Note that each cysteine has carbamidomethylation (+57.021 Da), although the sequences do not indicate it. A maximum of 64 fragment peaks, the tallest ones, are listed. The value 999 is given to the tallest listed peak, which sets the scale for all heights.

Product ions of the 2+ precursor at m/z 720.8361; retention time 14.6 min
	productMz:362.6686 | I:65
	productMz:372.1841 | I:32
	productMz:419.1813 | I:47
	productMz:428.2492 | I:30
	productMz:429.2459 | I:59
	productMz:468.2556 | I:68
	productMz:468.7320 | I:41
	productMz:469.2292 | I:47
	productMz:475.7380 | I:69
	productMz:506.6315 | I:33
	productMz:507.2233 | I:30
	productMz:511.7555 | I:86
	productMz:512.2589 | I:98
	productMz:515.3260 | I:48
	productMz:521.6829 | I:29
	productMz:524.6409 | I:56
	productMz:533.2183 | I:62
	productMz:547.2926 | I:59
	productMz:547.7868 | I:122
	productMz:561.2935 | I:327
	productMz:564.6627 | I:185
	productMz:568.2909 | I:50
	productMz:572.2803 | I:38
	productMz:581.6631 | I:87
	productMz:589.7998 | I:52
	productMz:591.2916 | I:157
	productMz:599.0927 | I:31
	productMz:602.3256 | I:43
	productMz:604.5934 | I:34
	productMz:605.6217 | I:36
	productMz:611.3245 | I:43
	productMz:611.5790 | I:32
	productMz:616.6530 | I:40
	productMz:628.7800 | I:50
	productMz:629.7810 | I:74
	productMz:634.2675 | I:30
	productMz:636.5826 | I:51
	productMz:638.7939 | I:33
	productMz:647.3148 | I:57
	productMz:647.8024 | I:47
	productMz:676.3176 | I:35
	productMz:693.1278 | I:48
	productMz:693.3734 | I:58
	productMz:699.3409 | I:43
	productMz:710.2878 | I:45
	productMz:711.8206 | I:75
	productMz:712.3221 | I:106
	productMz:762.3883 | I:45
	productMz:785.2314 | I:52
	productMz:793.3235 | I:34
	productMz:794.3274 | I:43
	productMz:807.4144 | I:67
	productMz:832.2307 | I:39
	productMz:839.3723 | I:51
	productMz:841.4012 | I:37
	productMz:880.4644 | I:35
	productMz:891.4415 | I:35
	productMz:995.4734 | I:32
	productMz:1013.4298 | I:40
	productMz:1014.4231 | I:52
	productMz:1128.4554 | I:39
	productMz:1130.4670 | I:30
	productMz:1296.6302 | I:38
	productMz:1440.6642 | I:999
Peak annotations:
mz,ion
419.1813,y4
533.2183,y5
634.2675,y6
1013.4298,y10
507.2233,y10 2+
1128.4554,y11
628.7800,y12 2+
428.2492,b4
693.3734,b7
807.4144,b8
511.7555,b10 2+
561.2935,b11 2+
589.7998,b12 2+
647.3148,b13 2+
676.3176,y13-H2O 2+
891.4415,b9-NH3
638.7939,b13-NH3 2+
712.3221,precursor-NH3 2+
512.2589,b10 2+ iso1
Proposed peptides:
1. ALKDAGHNTNVGDE, confident
PTMs: none | Molecular formula: C58H93N19O24 | Cleavages seen: 10 of 13 | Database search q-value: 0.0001 | Taxon: Caulobacter vibrioides | Measured neutral mass: 1439.658 Da | Stretches of unproven order: A1-L2, A5-H7

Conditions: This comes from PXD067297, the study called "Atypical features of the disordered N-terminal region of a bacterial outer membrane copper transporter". The sample comes from Caulobacter vibrioides NA1000. Proteins were digested with trypsin. MS used: timsTOF Pro.